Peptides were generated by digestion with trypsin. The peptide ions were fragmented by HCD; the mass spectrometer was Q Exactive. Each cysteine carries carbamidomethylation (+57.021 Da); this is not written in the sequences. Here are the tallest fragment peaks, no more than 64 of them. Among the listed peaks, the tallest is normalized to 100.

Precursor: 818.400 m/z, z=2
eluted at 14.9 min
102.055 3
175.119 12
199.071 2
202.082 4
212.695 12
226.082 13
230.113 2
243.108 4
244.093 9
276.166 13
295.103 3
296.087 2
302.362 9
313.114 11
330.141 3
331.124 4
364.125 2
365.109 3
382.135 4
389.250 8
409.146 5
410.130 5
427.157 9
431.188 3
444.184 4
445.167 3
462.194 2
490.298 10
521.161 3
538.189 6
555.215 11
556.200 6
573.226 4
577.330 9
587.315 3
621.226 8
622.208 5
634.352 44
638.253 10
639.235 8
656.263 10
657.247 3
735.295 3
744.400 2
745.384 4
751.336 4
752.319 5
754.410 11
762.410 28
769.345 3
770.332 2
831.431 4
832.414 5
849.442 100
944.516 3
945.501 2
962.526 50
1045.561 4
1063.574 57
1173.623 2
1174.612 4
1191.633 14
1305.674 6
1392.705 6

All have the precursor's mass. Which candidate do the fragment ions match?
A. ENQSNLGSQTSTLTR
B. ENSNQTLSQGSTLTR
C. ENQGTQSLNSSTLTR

Candidate B. Ion matches (b and y): 9 for A, 17 for B and 7 for C.

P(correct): 99%
Marked peaks: {"175.12": "y1", "276.17": "y2", "389.25": "y3", "490.30": "y4", "577.33": "y5", "634.35": "y6", "762.41": "y7", "849.44": "y8", "962.53": "y9", "1063.57": "y10", "1191.63": "y11", "1305.67": "y12", "1392.71": "y13", "244.09": "b2", "331.12": "b3", "445.17": "b4", "573.23": "b5", "744.40": "y7-H2O", "745.38": "y7-NH3", "831.43": "y8-H2O", "832.41": "y8-NH3", "944.52": "y9-H2O", "945.50": "y9-NH3", "1045.56": "y10-H2O", "1173.62": "y11-H2O", "1174.61": "y11-NH3", "587.32": "y11-H2O^2", "226.08": "b2-H2O", "313.11": "b3-H2O", "427.16": "b4-H2O", "555.22": "b5-H2O", "556.20": "b5-NH3", "656.26": "b6-H2O", "657.25": "b6-NH3", "769.35": "b7-H2O", "770.33": "b7-NH3", "102.06": "a1", "202.08": "int NS", "230.11": "int QT", "243.11": "int NQ", "330.14": "int SNQ", "431.19": "int SNQT", "444.18": "int NSNQ"}